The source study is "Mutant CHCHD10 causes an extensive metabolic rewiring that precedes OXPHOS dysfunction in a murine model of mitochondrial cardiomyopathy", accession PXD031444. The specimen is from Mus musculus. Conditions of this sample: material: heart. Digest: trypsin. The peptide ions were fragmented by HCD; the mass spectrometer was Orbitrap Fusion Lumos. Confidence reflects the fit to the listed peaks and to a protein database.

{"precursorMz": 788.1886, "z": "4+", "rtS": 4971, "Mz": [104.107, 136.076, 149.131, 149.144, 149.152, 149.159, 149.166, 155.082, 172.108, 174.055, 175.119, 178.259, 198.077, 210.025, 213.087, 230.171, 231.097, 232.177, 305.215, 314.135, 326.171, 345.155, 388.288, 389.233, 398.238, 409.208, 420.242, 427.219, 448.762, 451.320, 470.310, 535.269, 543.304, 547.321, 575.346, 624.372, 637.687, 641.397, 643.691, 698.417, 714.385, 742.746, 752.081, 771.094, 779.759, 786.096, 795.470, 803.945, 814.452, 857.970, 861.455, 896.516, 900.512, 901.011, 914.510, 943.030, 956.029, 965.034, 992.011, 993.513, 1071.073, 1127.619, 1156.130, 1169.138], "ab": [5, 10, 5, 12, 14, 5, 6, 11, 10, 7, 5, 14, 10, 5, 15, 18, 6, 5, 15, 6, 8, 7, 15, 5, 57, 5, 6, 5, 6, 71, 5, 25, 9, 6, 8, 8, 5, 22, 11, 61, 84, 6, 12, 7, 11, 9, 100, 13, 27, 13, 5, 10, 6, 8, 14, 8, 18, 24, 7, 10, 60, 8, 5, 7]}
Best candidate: [+304.2071]-DDFRK[+304.2071]ELDSITPDITPGW[+3.9949]K[+304.2071]
Estimated probability: 0.90
Competing matches: none found
Mods: a TMTpro tag on the N-terminus, a TMTpro tag on K5, oxidation to kynurenine on W18 and a TMTpro tag on K19
Bonds covered: 12 of 18
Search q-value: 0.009
Protein: MICOS complex subunit Mic60 (Immt, Q8CAQ8)
Position in protein: 366-384
Neutral mass: 3148.725 Da
Stretches of unproven order: F3-D8, P12-D13
Assigned peaks:
internal PG: 155.082
internal PD: 213.087
whole tag: 305.215
internal TPD: 314.135
internal PDI: 326.171
internal PGW[+3.9949]: 345.155
y4++: 398.238
b1: 420.242
internal ITPD: 427.219
y5++: 448.762
y1: 451.320
b2: 535.269
b8+++: 543.304
y2-NH3: 624.372
y2: 641.397
b11+++: 643.691
y3: 698.417
b13+++: 714.385
b14+++: 752.081
y4: 795.470
b8++: 814.452
b9++: 857.970
y5: 896.516
b10++: 914.510
b11-H2O++: 956.029
b11++: 965.034
b13++: 1071.073
b14++: 1127.619
b15-H2O++: 1169.138